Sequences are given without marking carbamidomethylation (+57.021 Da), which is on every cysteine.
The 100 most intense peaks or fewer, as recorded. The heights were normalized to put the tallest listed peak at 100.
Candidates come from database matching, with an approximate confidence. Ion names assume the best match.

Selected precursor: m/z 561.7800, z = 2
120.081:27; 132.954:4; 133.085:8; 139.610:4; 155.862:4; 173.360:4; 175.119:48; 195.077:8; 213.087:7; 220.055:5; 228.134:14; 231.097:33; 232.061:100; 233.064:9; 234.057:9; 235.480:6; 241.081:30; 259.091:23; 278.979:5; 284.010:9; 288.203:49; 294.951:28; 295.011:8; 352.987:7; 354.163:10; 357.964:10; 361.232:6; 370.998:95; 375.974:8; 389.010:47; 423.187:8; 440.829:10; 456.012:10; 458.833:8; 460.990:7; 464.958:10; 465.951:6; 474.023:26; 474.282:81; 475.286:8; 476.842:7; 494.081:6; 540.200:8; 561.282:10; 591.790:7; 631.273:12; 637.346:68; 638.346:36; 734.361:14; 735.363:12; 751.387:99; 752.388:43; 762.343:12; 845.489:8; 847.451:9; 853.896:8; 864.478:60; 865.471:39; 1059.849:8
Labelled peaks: y5 751.39 | y3 474.28 | y4 637.35 | y6 864.48 | y2 288.20 | y1 175.12 | y5 isotope 752.39 | y4 isotope 638.35 | a2 231.10 | b2-H2O 241.08 | b2 259.09 | int. LN 228.13 | y5-NH3 734.36 | y5-NH3 isotope 735.36 | b5-H2O 631.27 | b3-H2O 354.16 | y6-NH3 847.45 | y3 isotope 475.29
First choice: EELNYWIR
Confidence: 99%
PTMs: none | Elemental formula: C52H75N13O15 | Calculated mass: 1121.5506 Da | Error: -4.5 ppm | Explained intensity: 51% | Cleavages seen: 6 of 7 | Source protein: Protein CBFA2T1 (RUNX1T1, Q06455) | Location: 387-394

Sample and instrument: Species: Homo sapiens. Proteins were subjected to digestion with trypsin. Note that fragmentation was by HCD.